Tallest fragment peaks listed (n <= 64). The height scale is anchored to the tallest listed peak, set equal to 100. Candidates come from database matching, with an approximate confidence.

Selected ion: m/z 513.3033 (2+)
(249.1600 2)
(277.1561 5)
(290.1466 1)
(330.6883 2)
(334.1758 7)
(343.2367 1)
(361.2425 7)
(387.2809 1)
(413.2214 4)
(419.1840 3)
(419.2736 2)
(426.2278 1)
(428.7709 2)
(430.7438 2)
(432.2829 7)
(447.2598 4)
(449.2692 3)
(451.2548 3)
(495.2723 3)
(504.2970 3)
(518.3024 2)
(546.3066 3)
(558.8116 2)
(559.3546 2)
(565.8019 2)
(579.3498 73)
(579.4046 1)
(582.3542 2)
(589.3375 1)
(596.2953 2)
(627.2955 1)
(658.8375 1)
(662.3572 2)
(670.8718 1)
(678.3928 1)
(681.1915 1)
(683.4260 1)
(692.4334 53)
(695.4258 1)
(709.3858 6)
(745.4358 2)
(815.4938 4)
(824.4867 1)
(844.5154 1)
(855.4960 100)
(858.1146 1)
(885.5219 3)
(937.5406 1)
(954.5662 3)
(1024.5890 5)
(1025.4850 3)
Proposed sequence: AVYIFAK[hydroxyisobutyryl]K
Probability correct: 0.80
Other possibilities: AVYIFAKK[hydroxyisobutyryl] (prob. 0.10)
Too few site-determining ions to place the modification firmly.
Neutral mass: 1024.592 Da
Explained peaks, taking the likeliest candidate: 361.2425 = y2 +K[hydroxyisobutyryl]K, 432.2829 = y3 +A, 579.3498 = y4 +F, 692.4334 = y5 +I, 855.4960 = y6 +Y, 954.5662 = y7 +V, 334.1758 = b3 +AVY, 447.2598 = b4 +I, 937.5406 = y7-NH3, 504.2970 = precursor-H2O^2+, 249.1600 = int YI-CO, 277.1561 = int YI

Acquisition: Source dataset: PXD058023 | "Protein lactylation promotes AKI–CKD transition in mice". Sample species: Mus musculus. Recorded for this sample: material: kidney. The protease used was trypsin. Analysis was carried out on timsTOF Pro. Note that fragments of known charge are reported as if singly charged.